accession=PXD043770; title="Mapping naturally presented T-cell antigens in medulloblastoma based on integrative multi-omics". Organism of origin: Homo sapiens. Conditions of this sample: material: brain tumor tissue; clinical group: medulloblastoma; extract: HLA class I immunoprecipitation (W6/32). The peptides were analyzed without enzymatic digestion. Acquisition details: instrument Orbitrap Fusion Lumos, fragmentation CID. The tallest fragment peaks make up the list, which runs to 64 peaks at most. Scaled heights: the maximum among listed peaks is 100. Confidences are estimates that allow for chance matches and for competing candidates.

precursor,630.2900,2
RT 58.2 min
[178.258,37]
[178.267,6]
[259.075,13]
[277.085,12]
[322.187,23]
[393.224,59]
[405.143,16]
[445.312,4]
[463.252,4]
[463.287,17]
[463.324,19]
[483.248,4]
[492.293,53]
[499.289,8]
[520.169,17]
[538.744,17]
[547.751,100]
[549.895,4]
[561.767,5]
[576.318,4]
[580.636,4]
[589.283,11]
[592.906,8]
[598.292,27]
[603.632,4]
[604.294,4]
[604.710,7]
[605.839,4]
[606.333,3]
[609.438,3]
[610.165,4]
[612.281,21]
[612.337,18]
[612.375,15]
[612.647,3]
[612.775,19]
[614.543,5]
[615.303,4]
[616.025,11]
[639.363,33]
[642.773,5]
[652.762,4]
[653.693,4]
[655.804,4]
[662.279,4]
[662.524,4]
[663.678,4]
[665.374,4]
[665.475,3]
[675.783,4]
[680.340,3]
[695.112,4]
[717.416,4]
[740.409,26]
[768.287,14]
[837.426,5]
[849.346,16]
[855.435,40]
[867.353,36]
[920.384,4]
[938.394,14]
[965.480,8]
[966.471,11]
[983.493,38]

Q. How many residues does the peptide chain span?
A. Residues: 10.

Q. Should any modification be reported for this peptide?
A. Yes, as follows: oxidation on M1.

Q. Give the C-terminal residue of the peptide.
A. F, phenylalanine.

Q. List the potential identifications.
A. M[Oxidation]EQDTFVARF
Chance of being right: 0.99

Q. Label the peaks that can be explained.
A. b2-H2O = 259.08 | b2 = 277.09 | y2 = 322.19 | y3 = 393.22 | b3 = 405.14 | y8-H2O²⁺ = 483.25 | y4 = 492.29 | b4 = 520.17 | b9-H2O²⁺ = 538.74 | b9²⁺ = 547.75 | parent-CH4SO²⁺ = 598.29 | y5 = 639.36 | y6 = 740.41 | b6 = 768.29 | y7-H2O = 837.43 | b7-H2O = 849.35 | y7 = 855.44 | b7 = 867.35 | b8-H2O = 920.38 | b8 = 938.39 | y8-H2O = 965.48 | y8-NH3 = 966.47 | y8 = 983.49